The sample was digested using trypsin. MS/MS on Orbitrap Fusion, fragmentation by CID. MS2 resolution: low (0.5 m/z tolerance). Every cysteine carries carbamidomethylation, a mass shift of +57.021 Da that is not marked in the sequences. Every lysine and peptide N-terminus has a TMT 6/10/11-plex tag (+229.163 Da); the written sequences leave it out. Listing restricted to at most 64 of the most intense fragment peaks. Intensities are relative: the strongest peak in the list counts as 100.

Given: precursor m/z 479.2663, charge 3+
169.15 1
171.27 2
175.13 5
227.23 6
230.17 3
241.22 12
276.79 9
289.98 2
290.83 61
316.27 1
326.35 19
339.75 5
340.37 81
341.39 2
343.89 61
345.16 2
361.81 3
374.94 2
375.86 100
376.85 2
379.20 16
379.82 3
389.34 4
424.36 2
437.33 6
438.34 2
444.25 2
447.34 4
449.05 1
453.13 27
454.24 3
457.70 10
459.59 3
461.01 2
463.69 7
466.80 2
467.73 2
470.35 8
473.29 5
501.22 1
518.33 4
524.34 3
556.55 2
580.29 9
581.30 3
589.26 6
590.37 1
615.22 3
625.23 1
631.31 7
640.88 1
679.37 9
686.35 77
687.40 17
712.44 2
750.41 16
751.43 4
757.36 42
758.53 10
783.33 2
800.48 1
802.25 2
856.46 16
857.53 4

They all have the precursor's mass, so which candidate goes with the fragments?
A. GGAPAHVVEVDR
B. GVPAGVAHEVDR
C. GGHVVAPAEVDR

Chosen: C (GGHVVAPAEVDR). Per candidate, the matched b and y ions number 8 for A, 7 for B and 21 for C.

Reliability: 0.99
Peak assignments:
y1	175.13
y4	518.33
y5	589.26
y6	686.35
y6²⁺	343.89
y7	757.36
y7²⁺	379.20
y8	856.46
b3²⁺	241.22
b4	580.29
b4²⁺	290.83
b5	679.37
b5²⁺	340.37
b6	750.41
b6²⁺	375.86
b9²⁺	524.34
b11²⁺	631.31
b4 iso1	581.30
y5 iso1	590.37
y6 iso1	687.40
b6 iso1	751.43
y7 iso1	758.53
y8 iso1	857.53